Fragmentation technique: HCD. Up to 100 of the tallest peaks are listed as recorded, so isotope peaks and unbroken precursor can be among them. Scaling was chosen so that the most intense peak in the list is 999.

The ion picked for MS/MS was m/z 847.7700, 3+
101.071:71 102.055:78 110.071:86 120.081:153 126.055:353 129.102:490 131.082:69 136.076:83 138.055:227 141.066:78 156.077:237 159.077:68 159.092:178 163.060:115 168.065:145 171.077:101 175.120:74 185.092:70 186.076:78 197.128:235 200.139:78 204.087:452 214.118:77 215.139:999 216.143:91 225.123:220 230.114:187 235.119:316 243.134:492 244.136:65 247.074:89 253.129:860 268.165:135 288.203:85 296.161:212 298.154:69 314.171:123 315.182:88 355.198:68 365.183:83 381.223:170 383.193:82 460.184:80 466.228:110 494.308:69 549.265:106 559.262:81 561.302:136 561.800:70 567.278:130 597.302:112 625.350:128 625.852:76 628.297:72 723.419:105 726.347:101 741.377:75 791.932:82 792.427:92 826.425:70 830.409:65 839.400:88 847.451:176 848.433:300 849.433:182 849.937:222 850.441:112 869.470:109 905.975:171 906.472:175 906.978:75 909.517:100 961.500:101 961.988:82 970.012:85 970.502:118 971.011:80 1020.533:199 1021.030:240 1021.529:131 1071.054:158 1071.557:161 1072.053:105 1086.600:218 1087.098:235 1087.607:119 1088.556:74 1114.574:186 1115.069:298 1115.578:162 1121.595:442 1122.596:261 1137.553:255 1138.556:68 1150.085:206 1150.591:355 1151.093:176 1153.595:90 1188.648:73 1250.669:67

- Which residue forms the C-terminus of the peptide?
  Histidine [H].

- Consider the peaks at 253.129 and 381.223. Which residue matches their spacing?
  The spacing comes out at 128.094. That corresponds to lysine (K), residue mass 128.095.

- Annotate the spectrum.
  y1 156.08; y2 253.13; y3 381.22; y4 494.31; y6 723.42; y8 909.52; y10 1121.60; y10^2+ 561.30; y11^2+ 625.35; y15^2+ 905.98; y16^2+ 970.01; y17^2+ 1020.53; y18^2+ 1071.05; y19^2+ 1114.57; y20^2+ 1150.09; b2 243.13; b3 314.17; y2-H2O 235.12; y16-NH3^2+ 961.50; b2-H2O 225.12; b3-H2O 296.16; b4-H2O 383.19; b8-H2O 826.43; a1 102.06; a2 215.14; internal-AS-CO 131.08; internal-AS-H2O 141.07; internal-AS 159.08; internal-TQ 230.11; internal-WK 315.18; internal-PDSVTQ 628.30; imm. Q 101.07; imm. H 110.07; imm. F 120.08; imm. W 159.09; a2 isotope 216.14; b2 isotope 244.14; y10^2+ isotope 561.80; y11^2+ isotope 625.85; y15^2+ isotope 906.47; y15^2+ 2nd isotope 906.98; y17^2+ isotope 1021.03; y17^2+ 2nd isotope 1021.53; y18^2+ isotope 1071.56; y18^2+ 2nd isotope 1072.05; y19^2+ isotope 1115.07; y19^2+ 2nd isotope 1115.58; y10 isotope 1122.60; y20^2+ isotope 1150.59; y20^2+ 2nd isotope 1151.09

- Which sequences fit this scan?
  ELASTTQIDFWKPDSVTQIKPH [high, 99%]

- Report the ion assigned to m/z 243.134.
  For m/z 243.134, the assignment is b2: the first 2 residues (EL), charge 1+.

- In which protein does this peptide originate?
  Carboxypeptidase B (CPB1, P15086), residues 43 to 64.

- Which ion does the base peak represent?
  What appears at m/z 215.139 is a2, namely the first 2 residues (EL), charge 1+, minus CO.